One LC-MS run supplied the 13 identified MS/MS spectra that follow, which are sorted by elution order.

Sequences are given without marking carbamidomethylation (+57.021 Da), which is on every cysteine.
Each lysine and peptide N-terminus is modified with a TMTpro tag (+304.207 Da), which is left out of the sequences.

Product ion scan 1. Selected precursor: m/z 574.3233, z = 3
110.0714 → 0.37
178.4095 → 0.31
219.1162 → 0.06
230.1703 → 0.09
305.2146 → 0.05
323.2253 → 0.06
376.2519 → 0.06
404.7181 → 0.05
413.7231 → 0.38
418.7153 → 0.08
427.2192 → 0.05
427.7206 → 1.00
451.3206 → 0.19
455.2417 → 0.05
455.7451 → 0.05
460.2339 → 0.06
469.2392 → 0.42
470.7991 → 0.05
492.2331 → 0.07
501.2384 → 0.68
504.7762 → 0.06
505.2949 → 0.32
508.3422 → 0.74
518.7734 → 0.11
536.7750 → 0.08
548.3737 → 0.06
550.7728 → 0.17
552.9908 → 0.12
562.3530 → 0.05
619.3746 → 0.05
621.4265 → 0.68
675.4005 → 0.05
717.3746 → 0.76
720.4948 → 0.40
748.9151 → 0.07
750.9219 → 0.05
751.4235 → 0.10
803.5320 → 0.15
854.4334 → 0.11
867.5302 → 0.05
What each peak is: [(110.0714, "imm(H)"), (305.2146, "tag ion"), (376.2519, "b1"), (418.7153, "b5-18^2"), (427.7206, "b5^2"), (451.3206, "y1"), (492.2331, "b6-18^2"), (501.2384, "b6^2"), (505.2949, "b2"), (508.3422, "y2"), (550.7728, "b7^2"), (552.9908, "precursor-64^3"), (621.4265, "y3"), (717.3746, "b4"), (720.4948, "y4"), (803.5320, "y5-64"), (854.4334, "b5"), (867.5302, "y5")]
ID: AEPDHM(+15.99)VLGK (0.99)
Matched intensity: 72% | Bond coverage: 8 of 9

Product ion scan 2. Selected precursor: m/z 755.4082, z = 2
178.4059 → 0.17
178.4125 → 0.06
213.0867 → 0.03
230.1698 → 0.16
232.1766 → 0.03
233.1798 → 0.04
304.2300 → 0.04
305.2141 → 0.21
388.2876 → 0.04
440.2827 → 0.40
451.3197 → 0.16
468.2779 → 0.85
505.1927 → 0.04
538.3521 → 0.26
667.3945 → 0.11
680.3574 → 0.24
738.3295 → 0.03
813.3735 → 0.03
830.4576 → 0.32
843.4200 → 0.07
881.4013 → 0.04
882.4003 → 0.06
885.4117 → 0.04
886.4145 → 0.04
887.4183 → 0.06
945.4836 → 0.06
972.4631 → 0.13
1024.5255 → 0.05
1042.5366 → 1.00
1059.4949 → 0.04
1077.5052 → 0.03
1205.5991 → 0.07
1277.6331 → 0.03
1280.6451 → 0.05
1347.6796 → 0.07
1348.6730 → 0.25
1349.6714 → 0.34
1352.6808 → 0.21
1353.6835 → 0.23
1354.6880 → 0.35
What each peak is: [(213.0867, "int(PD)"), (305.2141, "tag ion"), (440.2827, "a1"), (451.3197, "y1"), (468.2779, "b1"), (505.1927, "int(PDYE)"), (538.3521, "y2"), (667.3945, "y3"), (680.3574, "b3"), (830.4576, "y4"), (843.4200, "b4"), (945.4836, "y5"), (972.4631, "b5"), (1024.5255, "y6-18"), (1042.5366, "y6"), (1059.4949, "b6")]
ID: YPDYESK (0.99)
Matched intensity: 61% | Bond coverage: 6 of 6

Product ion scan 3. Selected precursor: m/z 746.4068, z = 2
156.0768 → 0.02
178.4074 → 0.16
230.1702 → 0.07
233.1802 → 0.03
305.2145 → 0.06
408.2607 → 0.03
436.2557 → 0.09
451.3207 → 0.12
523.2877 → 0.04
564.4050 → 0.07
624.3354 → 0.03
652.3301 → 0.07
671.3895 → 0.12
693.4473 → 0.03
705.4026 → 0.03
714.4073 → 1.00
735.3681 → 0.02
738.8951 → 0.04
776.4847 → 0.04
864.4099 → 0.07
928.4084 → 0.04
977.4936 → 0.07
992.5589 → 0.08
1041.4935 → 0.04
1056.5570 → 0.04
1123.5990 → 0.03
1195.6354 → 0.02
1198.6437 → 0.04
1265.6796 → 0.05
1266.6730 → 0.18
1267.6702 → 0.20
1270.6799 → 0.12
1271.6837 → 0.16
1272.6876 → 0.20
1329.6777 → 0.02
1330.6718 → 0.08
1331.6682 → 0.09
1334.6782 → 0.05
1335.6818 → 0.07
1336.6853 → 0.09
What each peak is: [(305.2145, "tag ion"), (408.2607, "a1"), (436.2557, "b1"), (451.3207, "y1"), (523.2877, "b2"), (564.4050, "y2"), (624.3354, "a3"), (652.3301, "b3"), (693.4473, "y3"), (714.4073, "precursor-64^2"), (735.3681, "b4-64"), (776.4847, "y4-64"), (864.4099, "b5-64"), (928.4084, "b5"), (977.4936, "b6-64"), (992.5589, "y6-64"), (1041.4935, "b6"), (1056.5570, "y6")]
ID: MSEM(+15.99)ELK (0.99)
Matched intensity: 51% | Bond coverage: 6 of 6

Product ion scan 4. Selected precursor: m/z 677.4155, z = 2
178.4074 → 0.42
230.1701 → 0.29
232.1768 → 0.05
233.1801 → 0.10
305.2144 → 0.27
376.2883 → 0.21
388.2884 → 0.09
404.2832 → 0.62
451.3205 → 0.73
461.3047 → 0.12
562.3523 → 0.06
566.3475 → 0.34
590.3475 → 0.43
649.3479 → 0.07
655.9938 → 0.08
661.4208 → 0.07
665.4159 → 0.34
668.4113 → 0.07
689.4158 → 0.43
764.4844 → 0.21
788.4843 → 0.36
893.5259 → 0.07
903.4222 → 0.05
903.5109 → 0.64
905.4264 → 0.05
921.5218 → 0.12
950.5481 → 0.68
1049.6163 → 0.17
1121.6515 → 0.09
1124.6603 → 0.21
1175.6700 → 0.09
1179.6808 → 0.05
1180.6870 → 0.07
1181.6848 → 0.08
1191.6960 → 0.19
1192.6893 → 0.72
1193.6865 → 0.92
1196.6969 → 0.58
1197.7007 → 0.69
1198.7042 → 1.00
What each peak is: [(305.2144, "tag ion"), (376.2883, "a1"), (404.2832, "b1"), (451.3205, "y1"), (461.3047, "b2"), (562.3523, "a3"), (566.3475, "y2"), (590.3475, "b3"), (661.4208, "a4"), (665.4159, "y3"), (668.4113, "precursor-18^2"), (689.4158, "b4"), (764.4844, "y4"), (788.4843, "b5"), (893.5259, "y5"), (903.5109, "b6"), (950.5481, "y6")]
ID: VGEVVDK (0.99)
Matched intensity: 48% | Bond coverage: 6 of 6

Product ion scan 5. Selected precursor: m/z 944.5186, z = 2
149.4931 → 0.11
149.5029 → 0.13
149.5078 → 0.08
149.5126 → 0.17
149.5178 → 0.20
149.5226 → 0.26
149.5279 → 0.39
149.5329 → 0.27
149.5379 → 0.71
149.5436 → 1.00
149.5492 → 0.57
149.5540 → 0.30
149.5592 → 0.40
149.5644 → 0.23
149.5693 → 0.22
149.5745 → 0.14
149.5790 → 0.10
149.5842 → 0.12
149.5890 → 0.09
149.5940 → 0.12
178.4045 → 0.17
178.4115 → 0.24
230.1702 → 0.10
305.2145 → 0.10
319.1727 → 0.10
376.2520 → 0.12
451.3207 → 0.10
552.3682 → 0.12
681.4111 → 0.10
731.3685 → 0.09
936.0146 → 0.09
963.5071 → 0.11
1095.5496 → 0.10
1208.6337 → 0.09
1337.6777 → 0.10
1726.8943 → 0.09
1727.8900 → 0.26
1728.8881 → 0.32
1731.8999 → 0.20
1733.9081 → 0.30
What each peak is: [(305.2145, "tag ion"), (376.2520, "b1"), (451.3207, "y1"), (552.3682, "y2"), (681.4111, "y3"), (936.0146, "precursor-17^2"), (963.5071, "b8")]
ID: ATGASAAEMIETK (0.90)
Matched intensity: 9% | Bond coverage: 5 of 12

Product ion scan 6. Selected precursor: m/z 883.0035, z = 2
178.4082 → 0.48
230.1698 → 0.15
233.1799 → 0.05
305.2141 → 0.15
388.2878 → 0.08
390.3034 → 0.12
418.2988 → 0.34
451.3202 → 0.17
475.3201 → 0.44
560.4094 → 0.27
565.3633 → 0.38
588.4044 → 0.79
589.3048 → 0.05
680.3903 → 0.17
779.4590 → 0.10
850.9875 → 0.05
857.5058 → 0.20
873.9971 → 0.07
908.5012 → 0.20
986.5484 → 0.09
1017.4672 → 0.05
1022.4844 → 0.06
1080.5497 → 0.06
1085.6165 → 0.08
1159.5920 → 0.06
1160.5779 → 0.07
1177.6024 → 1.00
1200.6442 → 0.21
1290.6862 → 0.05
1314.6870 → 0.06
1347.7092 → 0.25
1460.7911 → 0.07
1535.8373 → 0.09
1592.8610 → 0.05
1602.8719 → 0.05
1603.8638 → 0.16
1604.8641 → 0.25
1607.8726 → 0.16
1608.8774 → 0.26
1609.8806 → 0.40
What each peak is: [(305.2141, "tag ion"), (390.3034, "a1"), (418.2988, "b1"), (451.3202, "y1"), (475.3201, "b2"), (560.4094, "a3"), (565.3633, "y2"), (588.4044, "b3"), (589.3048, "y8^2"), (680.3903, "y3"), (779.4590, "y4"), (857.5058, "b6"), (873.9971, "precursor-18^2"), (908.5012, "y5"), (986.5484, "b7"), (1080.5497, "y7"), (1085.6165, "b8"), (1159.5920, "y8-18"), (1160.5779, "y8-17"), (1177.6024, "y8"), (1200.6442, "b9"), (1290.6862, "y9"), (1314.6870, "b10"), (1347.7092, "y10")]
ID: LGLPGDEVDNK (0.99)
Matched intensity: 69% | Bond coverage: 9 of 10

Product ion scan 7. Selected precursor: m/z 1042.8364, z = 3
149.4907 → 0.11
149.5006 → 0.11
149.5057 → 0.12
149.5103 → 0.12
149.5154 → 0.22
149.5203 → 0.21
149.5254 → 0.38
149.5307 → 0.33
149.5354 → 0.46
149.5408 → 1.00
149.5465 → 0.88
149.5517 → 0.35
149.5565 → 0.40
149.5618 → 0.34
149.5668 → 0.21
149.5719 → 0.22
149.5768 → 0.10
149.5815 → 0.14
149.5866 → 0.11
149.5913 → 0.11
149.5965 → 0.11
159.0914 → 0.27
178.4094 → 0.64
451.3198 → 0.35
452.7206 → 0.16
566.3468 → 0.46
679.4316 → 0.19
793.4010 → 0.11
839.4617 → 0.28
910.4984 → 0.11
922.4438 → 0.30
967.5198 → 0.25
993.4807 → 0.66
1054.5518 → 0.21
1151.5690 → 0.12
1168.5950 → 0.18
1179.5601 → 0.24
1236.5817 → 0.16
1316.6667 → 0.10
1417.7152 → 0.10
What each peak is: [(159.0914, "imm(W)"), (451.3198, "y1"), (566.3468, "y2"), (679.4316, "y3"), (793.4010, "b5"), (839.4617, "y4"), (910.4984, "y5"), (922.4438, "b6"), (967.5198, "y6"), (993.4807, "b7"), (1054.5518, "y7"), (1151.5690, "y8-17"), (1168.5950, "y8"), (1179.5601, "b8"), (1236.5817, "b9")]
ID: TDNGTEAWGSSATQTFNSGACIDK (0.99)
Matched intensity: 36% | Bond coverage: 13 of 23

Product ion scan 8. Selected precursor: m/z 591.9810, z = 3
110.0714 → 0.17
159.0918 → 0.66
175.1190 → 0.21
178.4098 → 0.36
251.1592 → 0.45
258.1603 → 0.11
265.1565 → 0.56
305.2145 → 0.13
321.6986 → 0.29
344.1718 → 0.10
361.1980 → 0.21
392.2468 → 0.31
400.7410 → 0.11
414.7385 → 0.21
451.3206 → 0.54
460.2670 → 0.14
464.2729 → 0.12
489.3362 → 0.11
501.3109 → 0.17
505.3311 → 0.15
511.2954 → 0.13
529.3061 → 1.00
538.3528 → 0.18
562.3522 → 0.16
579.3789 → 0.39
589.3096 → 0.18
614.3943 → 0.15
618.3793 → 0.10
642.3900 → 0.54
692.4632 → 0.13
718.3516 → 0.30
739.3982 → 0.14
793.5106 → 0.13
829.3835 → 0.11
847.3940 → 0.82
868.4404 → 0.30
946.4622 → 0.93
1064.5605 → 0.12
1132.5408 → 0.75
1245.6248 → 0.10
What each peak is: [(110.0714, "imm(H)"), (159.0918, "imm(W)"), (175.1190, "y1"), (265.1565, "b2^2"), (305.2145, "tag ion"), (321.6986, "b3^2"), (344.1718, "y2-17"), (361.1980, "y2"), (392.2468, "b1"), (414.7385, "b4^2"), (460.2670, "y3"), (464.2729, "b5^2"), (501.3109, "a2"), (511.2954, "b2-18"), (529.3061, "b2"), (589.3096, "y4"), (614.3943, "a3"), (642.3900, "b3"), (718.3516, "y5"), (829.3835, "y6-18"), (847.3940, "y6"), (946.4622, "y7"), (1132.5408, "y8"), (1245.6248, "y9")]
ID: SHLWVEEEVWR (0.99)
Matched intensity: 70% | Bond coverage: 10 of 10

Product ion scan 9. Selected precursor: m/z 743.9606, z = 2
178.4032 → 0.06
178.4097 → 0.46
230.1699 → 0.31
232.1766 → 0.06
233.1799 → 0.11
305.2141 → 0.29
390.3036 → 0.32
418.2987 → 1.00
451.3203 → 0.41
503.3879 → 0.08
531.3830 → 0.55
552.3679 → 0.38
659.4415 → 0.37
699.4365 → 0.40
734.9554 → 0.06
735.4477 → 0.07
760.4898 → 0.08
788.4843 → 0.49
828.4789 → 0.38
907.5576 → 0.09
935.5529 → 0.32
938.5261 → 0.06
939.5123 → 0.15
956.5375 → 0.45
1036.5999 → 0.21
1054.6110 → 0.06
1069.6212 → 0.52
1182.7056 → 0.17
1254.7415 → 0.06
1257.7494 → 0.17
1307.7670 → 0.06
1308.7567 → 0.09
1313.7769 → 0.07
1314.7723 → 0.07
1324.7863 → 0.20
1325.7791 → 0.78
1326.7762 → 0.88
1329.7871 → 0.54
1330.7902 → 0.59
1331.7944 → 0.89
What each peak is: [(305.2141, "tag ion"), (390.3036, "a1"), (418.2987, "b1"), (451.3203, "y1"), (503.3879, "a2"), (531.3830, "b2"), (552.3679, "y2"), (659.4415, "b3"), (699.4365, "y3"), (734.9554, "precursor-18^2"), (735.4477, "precursor-17^2"), (760.4898, "a4"), (788.4843, "b4"), (828.4789, "y4"), (907.5576, "a5"), (935.5529, "b5"), (938.5261, "y5-18"), (939.5123, "y5-17"), (956.5375, "y5"), (1036.5999, "b6"), (1069.6212, "y6")]
ID: LIQEFTK (0.99)
Matched intensity: 54% | Bond coverage: 6 of 6

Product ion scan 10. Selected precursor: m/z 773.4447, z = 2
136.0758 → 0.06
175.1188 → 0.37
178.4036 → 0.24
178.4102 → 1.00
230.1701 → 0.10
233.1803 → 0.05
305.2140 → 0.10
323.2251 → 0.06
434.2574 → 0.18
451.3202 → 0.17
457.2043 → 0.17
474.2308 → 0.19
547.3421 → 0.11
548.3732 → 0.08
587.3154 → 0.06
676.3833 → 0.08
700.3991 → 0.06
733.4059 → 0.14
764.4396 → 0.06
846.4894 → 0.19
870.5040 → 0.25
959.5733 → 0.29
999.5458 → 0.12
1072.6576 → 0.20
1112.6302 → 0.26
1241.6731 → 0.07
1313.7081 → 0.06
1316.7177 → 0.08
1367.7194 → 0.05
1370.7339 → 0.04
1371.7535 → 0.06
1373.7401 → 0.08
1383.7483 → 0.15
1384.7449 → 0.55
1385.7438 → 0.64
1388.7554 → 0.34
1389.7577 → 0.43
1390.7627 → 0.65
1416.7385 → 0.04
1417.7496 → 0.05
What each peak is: [(175.1188, "y1"), (305.2140, "tag ion"), (434.2574, "b1"), (457.2043, "y4-17"), (474.2308, "y4"), (547.3421, "b2"), (587.3154, "y5"), (676.3833, "b3"), (700.3991, "y6"), (733.4059, "b4"), (764.4396, "precursor-18^2"), (846.4894, "b5"), (870.5040, "y8"), (959.5733, "b6"), (999.5458, "y9"), (1072.6576, "b7"), (1112.6302, "y10")]
ID: ELEGILLPSDR (0.99)
Matched intensity: 36% | Bond coverage: 8 of 10

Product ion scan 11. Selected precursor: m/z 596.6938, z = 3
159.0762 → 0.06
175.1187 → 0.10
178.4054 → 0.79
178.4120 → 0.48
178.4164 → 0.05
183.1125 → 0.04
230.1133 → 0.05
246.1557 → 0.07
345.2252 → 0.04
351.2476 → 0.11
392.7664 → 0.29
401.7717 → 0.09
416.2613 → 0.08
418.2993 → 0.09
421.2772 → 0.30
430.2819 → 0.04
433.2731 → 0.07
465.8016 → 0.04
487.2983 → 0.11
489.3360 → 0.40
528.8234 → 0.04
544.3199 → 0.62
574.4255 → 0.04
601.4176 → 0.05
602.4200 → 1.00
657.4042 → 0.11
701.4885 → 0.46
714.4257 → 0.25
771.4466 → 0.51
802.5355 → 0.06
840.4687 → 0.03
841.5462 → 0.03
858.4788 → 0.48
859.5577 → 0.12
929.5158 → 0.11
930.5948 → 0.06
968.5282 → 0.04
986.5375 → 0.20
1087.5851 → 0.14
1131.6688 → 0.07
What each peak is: [(159.0762, "int(TG)"), (175.1187, "y1"), (230.1133, "int(TGA)"), (246.1557, "y2"), (345.2252, "y3"), (416.2613, "y4"), (418.2993, "b1"), (487.2983, "y5"), (489.3360, "b2"), (544.3199, "y6"), (574.4255, "a3"), (602.4200, "b3"), (657.4042, "y7"), (701.4885, "b4"), (714.4257, "y8"), (771.4466, "y9"), (802.5355, "b5"), (840.4687, "y10-18"), (841.5462, "b6-18"), (858.4788, "y10"), (859.5577, "b6"), (929.5158, "y11"), (930.5948, "b7"), (968.5282, "y12-18"), (986.5375, "y12"), (1087.5851, "y13"), (1131.6688, "b10")]
ID: LALVTGASGGIGAAVAR (0.99)
Matched intensity: 69% | Bond coverage: 16 of 16

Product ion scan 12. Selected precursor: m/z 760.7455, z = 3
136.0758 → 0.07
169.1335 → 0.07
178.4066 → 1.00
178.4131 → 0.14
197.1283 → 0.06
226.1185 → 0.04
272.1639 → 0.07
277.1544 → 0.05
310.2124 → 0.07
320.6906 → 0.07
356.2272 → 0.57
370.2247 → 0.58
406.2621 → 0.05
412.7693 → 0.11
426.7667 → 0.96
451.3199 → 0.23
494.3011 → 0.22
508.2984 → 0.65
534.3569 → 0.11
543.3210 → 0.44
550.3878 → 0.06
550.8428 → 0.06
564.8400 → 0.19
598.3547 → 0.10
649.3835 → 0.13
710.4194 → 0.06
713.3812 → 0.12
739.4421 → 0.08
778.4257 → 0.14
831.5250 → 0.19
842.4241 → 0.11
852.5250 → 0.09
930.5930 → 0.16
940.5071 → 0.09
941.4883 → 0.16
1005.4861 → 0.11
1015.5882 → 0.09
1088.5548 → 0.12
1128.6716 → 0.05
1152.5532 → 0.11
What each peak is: [(136.0758, "imm(Y)"), (169.1335, "int(PV-28)"), (197.1283, "int(PV)"), (272.1639, "b2^2"), (277.1544, "int(LY)"), (310.2124, "int(PVL)"), (320.6906, "b3^2"), (370.2247, "b4^2"), (406.2621, "b1"), (426.7667, "b5^2"), (451.3199, "y1"), (508.2984, "b6^2"), (534.3569, "y2-64"), (543.3210, "b2"), (564.8400, "b7^2"), (598.3547, "y2"), (649.3835, "y3-64"), (713.3812, "y3"), (739.4421, "b4"), (778.4257, "y4-64"), (842.4241, "y4"), (852.5250, "b5"), (941.4883, "y5-64"), (1005.4861, "y5"), (1015.5882, "b6"), (1088.5548, "y6-64"), (1128.6716, "b7"), (1152.5532, "y6")]
ID: THPVLYLFYEDM(+15.99)K (0.99)
Matched intensity: 65% | Bond coverage: 12 of 12
Probable co-eluting peptide: AITIAGVPQSVTECVK, 3+, precursor 761.11. Ions: y2 550.3878, y3 710.4194, b6 831.5250, b7 930.5930, y5 940.5071

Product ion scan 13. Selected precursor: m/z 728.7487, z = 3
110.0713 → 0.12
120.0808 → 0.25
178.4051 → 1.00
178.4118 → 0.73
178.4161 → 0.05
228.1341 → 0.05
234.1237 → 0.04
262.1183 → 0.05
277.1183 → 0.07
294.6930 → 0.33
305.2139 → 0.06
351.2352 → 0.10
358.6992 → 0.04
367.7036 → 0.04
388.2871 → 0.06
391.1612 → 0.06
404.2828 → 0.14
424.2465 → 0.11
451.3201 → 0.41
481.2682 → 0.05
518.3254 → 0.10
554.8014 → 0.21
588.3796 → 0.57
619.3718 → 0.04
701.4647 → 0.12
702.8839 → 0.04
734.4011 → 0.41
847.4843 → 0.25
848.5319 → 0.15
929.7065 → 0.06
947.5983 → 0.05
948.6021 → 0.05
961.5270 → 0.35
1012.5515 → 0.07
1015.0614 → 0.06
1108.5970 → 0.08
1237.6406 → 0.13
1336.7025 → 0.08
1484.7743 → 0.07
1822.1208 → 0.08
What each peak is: [(110.0713, "imm(H)"), (120.0808, "imm(F)"), (228.1341, "int(IN)"), (234.1237, "int(NF-28)"), (262.1183, "int(NF)"), (277.1183, "int(FE)"), (294.6930, "y2^2"), (305.2139, "tag ion"), (351.2352, "y3^2"), (391.1612, "int(NFE)"), (404.2828, "b1"), (451.3201, "y1"), (518.3254, "b2"), (588.3796, "y2"), (619.3718, "b3"), (701.4647, "y3"), (734.4011, "b4"), (847.4843, "b5"), (848.5319, "y4"), (947.5983, "y5"), (948.6021, "y5 M+1"), (961.5270, "b6"), (1108.5970, "b7"), (1237.6406, "b8"), (1336.7025, "b9")]
ID: VNTDINFEVFIHK (0.99)
Matched intensity: 60% | Bond coverage: 12 of 12

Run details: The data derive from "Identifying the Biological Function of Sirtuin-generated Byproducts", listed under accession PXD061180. Source organism: Homo sapiens. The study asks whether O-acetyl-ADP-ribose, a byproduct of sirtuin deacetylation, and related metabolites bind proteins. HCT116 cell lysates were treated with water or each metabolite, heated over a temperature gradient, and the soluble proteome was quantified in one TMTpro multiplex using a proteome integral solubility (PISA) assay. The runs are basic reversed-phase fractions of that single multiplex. Conditions of this sample: strain: HCT116; material: cell lysate; extract: soluble fraction after 48-58 °C heat gradient; multiplexed treatments: water control, O-acetyl-ADP-ribose, ADP-ribose, nicotinamide, NAD, AMP (1 mM each). Proteolysis: trypsin. These are HCD spectra acquired on Orbitrap Fusion Lumos.